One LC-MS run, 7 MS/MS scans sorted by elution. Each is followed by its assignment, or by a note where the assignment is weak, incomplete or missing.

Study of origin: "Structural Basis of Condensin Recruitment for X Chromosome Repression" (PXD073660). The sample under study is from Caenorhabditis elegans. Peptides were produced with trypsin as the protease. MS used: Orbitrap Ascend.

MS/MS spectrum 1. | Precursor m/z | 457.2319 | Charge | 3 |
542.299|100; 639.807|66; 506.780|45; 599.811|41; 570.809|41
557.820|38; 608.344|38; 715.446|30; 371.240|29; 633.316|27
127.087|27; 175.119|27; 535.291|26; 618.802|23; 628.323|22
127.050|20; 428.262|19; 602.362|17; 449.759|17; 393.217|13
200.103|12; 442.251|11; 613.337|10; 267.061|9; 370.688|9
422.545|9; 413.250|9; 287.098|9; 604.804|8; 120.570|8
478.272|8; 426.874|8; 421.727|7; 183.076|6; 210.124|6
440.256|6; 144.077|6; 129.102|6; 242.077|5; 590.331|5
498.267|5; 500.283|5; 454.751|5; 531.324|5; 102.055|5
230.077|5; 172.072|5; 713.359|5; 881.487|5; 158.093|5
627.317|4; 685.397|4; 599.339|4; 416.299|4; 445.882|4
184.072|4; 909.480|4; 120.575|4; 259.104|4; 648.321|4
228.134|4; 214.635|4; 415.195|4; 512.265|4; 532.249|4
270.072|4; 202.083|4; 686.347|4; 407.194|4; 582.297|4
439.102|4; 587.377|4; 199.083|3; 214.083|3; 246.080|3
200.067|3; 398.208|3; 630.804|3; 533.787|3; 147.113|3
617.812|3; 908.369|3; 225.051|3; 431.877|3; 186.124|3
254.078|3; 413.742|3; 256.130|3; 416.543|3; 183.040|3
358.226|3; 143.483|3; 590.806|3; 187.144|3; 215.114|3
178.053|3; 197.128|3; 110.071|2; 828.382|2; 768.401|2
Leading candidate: [Carbamidomethyl]-NDANIREEPVR
Probability correct: 55%
Could also be: ND[Carbamidomethyl]ANIREEPVR - 15%
The doubt is over which residue is modified.
Fragment ions for the first candidate: y1 at 175.119, y3 at 371.240, y3(2+) at 186.124, y4 at 500.283, y6(2+) at 393.217, y7(2+) at 449.759, y8(2+) at 506.780, y9(2+) at 542.299, y10(2+) at 599.811, b1 at 172.072, b2 at 287.098, y1-17 at 158.093, y6-17 at 768.401, y7-17 at 881.487, y8-17(2+) at 498.267, y9-17(2+) at 533.787, y10-18(2+) at 590.806, b2-17 at 270.072, a1 at 144.077, a2 at 259.104, int REE at 415.195, imm E at 102.055

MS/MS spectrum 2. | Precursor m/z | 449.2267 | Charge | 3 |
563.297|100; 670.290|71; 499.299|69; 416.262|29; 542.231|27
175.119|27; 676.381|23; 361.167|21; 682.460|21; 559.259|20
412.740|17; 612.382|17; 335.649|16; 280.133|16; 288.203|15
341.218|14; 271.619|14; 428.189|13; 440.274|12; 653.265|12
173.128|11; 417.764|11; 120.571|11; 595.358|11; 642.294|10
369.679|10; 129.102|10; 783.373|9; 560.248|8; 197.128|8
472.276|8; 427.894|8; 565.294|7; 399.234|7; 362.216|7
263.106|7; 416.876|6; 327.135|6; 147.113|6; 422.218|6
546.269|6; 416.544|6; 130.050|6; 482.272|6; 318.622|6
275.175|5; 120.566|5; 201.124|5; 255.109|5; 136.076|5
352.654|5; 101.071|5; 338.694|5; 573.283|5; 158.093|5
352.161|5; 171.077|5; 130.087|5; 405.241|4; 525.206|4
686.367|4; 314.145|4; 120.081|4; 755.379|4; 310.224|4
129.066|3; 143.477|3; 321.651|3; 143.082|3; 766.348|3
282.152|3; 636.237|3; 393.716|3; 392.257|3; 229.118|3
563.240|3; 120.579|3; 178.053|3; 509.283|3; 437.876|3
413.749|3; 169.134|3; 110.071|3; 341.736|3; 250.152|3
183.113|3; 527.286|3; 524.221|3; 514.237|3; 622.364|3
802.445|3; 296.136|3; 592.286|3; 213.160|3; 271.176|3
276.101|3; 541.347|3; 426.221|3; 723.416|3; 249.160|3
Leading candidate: [Acetyl]-DRNNQIM[Oxidation]QLR
Probability correct: 90%
Mods: acetylation on the N-terminus and oxidation on M7 | Elemental formula: C53H92N20O19S | Share of listed intensity explained: 57% | From protein: Condensin complex subunit 1 (dpy-28, Q9U2M1)
Fragment ions: y1 at 175.119, y2 at 288.203, y3 at 416.262, y4 at 563.297, y4(2+) at 282.152, y5 at 676.381, y5(2+) at 338.694, b2 at 314.145, b3 at 428.189, b4 at 542.231, b4(2+) at 271.619, b5 at 670.290, b5(2+) at 335.649, b6 at 783.373, y1-17 at 158.093, y2-17 at 271.176, y3-17 at 399.234, y4-64 at 499.299, y4-17 at 546.269, y4-64(2+) at 250.152, y5-64 at 612.382, b2-18 at 296.136, b4-18 at 524.221, b4-17 at 525.206, b4-17(2+) at 263.106, b5-17 at 653.265, b5-17(2+) at 327.135, b6-17 at 766.348, a1 at 130.050, a4 at 514.237, a5 at 642.294, a6 at 755.379, p-64(3+) at 427.894, int M[Oxidation]Q at 276.101, imm Q at 101.071

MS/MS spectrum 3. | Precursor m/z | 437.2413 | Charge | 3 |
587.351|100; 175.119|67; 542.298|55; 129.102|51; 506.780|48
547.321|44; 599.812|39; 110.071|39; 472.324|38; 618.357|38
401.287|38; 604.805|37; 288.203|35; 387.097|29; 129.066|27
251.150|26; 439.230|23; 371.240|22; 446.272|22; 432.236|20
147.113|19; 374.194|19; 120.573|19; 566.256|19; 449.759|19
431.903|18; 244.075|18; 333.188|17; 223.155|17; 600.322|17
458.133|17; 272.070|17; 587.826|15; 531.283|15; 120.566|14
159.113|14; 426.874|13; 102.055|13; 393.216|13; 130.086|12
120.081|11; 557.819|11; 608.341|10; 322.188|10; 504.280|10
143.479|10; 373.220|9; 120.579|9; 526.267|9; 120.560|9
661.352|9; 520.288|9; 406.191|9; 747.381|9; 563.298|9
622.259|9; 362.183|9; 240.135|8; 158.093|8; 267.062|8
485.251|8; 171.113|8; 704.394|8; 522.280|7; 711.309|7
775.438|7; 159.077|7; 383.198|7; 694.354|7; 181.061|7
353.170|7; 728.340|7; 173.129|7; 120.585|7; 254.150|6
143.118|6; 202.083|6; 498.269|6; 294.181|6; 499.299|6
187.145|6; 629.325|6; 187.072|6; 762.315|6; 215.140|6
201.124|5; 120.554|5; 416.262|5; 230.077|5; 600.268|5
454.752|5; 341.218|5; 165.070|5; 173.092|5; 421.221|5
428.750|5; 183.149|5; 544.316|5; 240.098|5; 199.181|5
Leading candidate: [Delta:H(2)C(2)]-INEDPKDALLR
Probability correct: 90%
Mods: an acetaldehyde adduct on the N-terminus | Share of listed intensity explained: 20%
Fragment ions: y1 at 175.119, y2 at 288.203, y3 at 401.287, y4 at 472.324, y5 at 587.351, y5(2+) at 294.181, b2 at 254.150, y1-17 at 158.093, imm E at 102.055

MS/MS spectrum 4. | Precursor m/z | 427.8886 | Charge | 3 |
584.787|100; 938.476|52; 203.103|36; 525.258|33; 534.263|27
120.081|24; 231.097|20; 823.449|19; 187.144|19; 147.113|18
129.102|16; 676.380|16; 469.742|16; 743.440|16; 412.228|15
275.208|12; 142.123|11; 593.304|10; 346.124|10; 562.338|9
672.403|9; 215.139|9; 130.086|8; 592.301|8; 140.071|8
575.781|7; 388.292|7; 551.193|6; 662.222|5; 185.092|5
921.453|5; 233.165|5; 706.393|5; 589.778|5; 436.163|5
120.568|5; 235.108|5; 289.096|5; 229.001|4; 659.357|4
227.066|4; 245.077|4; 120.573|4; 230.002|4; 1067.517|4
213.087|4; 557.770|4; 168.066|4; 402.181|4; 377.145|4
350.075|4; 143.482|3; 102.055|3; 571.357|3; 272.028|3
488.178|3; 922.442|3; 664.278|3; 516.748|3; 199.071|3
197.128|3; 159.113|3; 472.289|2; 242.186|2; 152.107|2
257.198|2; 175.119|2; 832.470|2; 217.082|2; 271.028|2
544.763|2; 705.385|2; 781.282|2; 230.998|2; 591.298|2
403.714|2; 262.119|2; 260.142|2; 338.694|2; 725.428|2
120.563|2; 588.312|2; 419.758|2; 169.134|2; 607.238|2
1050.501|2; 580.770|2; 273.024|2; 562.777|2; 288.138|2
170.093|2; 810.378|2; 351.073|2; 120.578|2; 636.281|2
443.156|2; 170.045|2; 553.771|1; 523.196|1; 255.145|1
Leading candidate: unassigned

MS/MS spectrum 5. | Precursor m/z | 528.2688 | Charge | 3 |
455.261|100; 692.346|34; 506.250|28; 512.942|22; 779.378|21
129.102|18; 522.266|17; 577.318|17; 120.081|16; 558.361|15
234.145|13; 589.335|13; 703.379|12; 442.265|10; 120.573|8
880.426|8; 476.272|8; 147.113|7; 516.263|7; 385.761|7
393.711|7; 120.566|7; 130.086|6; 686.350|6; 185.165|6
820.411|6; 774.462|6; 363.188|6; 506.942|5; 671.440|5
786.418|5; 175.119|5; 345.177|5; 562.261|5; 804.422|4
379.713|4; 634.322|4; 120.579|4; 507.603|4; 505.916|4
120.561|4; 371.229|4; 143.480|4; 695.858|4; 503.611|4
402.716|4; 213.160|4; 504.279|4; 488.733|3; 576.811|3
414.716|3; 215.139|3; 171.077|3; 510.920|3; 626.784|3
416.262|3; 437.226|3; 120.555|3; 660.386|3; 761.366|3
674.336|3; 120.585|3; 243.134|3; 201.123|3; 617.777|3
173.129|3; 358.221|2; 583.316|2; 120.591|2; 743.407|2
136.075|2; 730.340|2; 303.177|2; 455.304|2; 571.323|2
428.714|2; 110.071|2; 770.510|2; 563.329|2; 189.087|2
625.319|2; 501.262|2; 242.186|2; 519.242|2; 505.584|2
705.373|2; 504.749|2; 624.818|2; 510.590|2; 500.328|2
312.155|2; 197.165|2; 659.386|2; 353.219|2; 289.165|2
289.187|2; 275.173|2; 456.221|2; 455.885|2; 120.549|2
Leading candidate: KLEAFNTSDTLESK
Probability correct: 75%
Fragment ions: y1 at 147.113, y2 at 234.145, y3 at 363.188, y4 at 476.272, y5 at 577.318, y5(2+) at 289.165, y6 at 692.346, y7 at 779.378, y8 at 880.426, b2 at 242.186, b3 at 371.229, b4 at 442.265, b5 at 589.335, b6 at 703.379, b7 at 804.422, b7(2+) at 402.716, y1-18 at 129.102, y1-17 at 130.086, y3-18 at 345.177, y6-18 at 674.336, y7-18 at 761.366, y9-18(2+) at 488.733, b3-18 at 353.219, b5-18 at 571.323, b6-17 at 686.350, b7-18 at 786.418, b7-18(2+) at 393.711, b8-18(2+) at 437.226, p-18(3+) at 522.266, imm F at 120.081

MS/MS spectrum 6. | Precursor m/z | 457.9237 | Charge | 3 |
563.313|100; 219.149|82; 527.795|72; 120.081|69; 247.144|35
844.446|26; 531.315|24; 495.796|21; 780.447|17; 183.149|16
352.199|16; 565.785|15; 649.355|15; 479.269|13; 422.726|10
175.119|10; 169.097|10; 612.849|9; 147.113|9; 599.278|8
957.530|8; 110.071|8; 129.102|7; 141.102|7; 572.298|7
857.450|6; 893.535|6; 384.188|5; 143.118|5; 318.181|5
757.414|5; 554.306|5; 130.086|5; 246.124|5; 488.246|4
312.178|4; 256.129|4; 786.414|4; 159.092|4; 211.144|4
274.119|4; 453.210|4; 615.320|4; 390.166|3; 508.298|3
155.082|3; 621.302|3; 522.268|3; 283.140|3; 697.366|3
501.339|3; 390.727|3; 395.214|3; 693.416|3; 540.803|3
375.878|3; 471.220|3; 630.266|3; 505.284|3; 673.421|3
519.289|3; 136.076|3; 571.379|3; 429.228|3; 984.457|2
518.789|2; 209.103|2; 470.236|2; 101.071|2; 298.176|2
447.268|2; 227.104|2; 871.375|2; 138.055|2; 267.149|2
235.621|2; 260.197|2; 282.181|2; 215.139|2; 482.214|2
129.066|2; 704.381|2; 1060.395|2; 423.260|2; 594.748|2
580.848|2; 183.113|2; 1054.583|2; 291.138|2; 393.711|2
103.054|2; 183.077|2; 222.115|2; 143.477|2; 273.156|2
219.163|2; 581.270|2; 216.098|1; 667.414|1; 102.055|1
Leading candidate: FVAPISK[Carbamidomethyl]LM[Oxidation]HR
Probability correct: 75%
Fragment ions: y1 at 175.119, y2 at 312.178, y4 at 572.298, y5 at 757.414, y6 at 844.446, y6(2+) at 422.726, y7 at 957.530, y7(2+) at 479.269, y8 at 1054.583, y8(2+) at 527.795, y8(3+) at 352.199, y9(2+) at 563.313, y9(3+) at 375.878, y10(2+) at 612.849, b2 at 247.144, b3 at 318.181, y3-64 at 395.214, y4-64 at 508.298, y5-64 at 693.416, y6-64 at 780.447, y6-64(2+) at 390.727, y7-64 at 893.535, y7-64(2+) at 447.268, y8-64(2+) at 495.796, y8-18(2+) at 518.789, y9-64(2+) at 531.315, y9-18(2+) at 554.306, y10-64(2+) at 580.848, a2 at 219.149, int AP-28 at 141.102, int AP at 169.097, int PI-28 at 183.149, int PI at 211.144, int SK[Carbamidomethyl] at 273.156, int API at 282.181, int PIS at 298.176, imm H at 110.071, imm F at 120.081, y8-18(2+) iso1 at 519.289

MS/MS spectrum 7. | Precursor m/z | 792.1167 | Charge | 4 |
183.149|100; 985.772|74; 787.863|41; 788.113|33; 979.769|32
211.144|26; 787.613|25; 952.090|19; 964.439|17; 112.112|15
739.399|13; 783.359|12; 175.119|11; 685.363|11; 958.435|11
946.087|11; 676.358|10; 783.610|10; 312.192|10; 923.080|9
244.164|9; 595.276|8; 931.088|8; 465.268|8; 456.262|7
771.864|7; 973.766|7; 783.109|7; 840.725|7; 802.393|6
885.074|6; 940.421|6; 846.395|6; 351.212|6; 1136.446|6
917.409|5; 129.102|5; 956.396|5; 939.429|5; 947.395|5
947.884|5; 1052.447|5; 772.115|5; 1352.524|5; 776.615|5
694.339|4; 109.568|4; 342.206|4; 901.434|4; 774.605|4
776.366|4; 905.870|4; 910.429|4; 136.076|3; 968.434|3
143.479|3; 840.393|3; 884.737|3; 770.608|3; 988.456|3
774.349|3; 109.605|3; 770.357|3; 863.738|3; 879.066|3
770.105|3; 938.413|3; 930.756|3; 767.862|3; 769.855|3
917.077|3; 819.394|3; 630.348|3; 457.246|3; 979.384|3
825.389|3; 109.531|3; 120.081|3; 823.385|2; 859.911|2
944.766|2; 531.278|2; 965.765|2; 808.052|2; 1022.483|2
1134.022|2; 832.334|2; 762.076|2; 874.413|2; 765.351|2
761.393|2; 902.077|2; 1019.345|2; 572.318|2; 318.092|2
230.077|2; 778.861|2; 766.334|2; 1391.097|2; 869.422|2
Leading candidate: [Delta:H(2)C(2)]-ALTSDDDRPYADTDSM[Oxidation]PEVDLDVDRRR
Probability correct: 85%
Mods: an acetaldehyde adduct on the N-terminus and oxidation on M16 | Share of listed intensity explained: 57% | From protein: Chromosome condensation protein dpy-27 (dpy-27, P48996)
Fragment ions: y1 at 175.119, y3(2+) at 244.164, y5(2+) at 351.212, y7(2+) at 465.268, y9(2+) at 572.318, y11(2+) at 685.363, y11(3+) at 457.246, y13(2+) at 802.393, y14(2+) at 859.911, y15(2+) at 910.429, y20(3+) at 808.052, y21(3+) at 846.395, y22(3+) at 884.737, y23(3+) at 923.080, y24(3+) at 952.090, y25(3+) at 985.772, b2 at 211.144, b3 at 312.192, b17(2+) at 947.395, y5-18(2+) at 342.206, y7-18(2+) at 456.262, y11-18(2+) at 676.358, y15-18(2+) at 901.434, b19-18(2+) at 1052.447, a2 at 183.149, p-18(4+) at 787.613, p-17(4+) at 787.863, int SDD at 318.092, imm Y at 136.076, p-17(4+) iso1 at 788.113, y22(3+) iso1 at 885.074